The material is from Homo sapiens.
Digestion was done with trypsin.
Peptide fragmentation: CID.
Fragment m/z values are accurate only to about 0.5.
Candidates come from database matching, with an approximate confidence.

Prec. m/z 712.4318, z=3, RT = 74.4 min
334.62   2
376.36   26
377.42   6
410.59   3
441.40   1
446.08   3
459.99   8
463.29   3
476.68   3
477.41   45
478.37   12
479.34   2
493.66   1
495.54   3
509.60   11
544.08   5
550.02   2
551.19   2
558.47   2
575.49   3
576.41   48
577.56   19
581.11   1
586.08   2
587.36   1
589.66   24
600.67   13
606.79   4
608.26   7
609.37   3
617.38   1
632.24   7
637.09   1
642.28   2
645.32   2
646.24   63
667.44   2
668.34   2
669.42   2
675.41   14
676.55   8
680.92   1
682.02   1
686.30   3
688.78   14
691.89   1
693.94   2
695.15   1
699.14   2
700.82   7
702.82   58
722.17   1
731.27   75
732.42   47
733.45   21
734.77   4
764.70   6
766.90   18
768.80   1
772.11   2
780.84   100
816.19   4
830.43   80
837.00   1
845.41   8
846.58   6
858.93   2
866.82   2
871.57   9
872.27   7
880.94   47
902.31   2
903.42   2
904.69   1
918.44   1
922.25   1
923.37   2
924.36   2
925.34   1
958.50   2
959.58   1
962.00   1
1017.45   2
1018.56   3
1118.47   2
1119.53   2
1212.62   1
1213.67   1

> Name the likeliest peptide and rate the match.
(tmt)-LQHPNVVC(cam)LLGVVTK(tmt)
Estimated probability: 0.99

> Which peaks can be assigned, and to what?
[(376.36, "y1"), (377.42, "y1 M+1"), (477.41, "y2"), (478.37, "y2 M+1"), (509.60, "b7++"), (576.41, "y3"), (577.56, "y3 M+1"), (589.66, "b8++"), (600.67, "y9-H2O++ or y9-NH3++"), (608.26, "b3"), (646.24, "b9++"), (675.41, "y4"), (676.55, "y4 M+1"), (702.82, "b10++"), (731.27, "b11++"), (764.70, "y12++"), (780.84, "b12++"), (830.43, "b13++"), (845.41, "y6"), (871.57, "b14-H2O++"), (880.94, "b14++")]